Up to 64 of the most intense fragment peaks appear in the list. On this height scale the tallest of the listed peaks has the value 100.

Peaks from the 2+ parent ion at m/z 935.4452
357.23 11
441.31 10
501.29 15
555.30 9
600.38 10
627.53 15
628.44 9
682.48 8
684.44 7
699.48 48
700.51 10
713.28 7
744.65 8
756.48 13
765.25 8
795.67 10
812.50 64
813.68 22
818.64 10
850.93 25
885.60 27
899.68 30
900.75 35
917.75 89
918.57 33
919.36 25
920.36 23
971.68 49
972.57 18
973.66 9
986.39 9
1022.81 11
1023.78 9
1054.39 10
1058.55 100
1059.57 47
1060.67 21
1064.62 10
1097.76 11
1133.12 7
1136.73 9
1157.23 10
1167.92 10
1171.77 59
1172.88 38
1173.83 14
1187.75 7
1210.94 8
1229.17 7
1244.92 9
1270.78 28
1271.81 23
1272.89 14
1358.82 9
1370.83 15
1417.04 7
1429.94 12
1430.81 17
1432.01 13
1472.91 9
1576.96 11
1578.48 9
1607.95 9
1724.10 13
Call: DQQEVVLSSEQDAFFK
Assignment confidence: secure
Lower-ranked matches: nothing close
PTMs: none
Calculated monoisotopic mass: 1868.8792 Da
Mass error: -1.8 ppm
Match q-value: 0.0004
Ions assigned: y9 at 1058.55; b7 at 812.50; y10 at 1171.77; y8 at 971.68; b6 at 699.48; y9 isotope at 1059.57; y10 isotope at 1172.88; b8 at 899.68; y11 at 1270.78; y11 isotope at 1271.81; b7 isotope at 813.68; y8 isotope at 972.57; b4 at 501.29; y5 at 627.53; b15 at 1724.10; b13 at 1429.94; b10-H2O at 1097.76; b14 at 1576.96; b5 at 600.38; y3 at 441.31; b7-NH3 at 795.67; b6 isotope at 700.51; b12 at 1358.82; b6-NH3 at 682.48

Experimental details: The sample originates from Populus tremula x Populus alba. Enzyme: trypsin. Spectra were acquired on LTQ Orbitrap Velos. The fragment scans are low resolution (about ±0.5 m/z).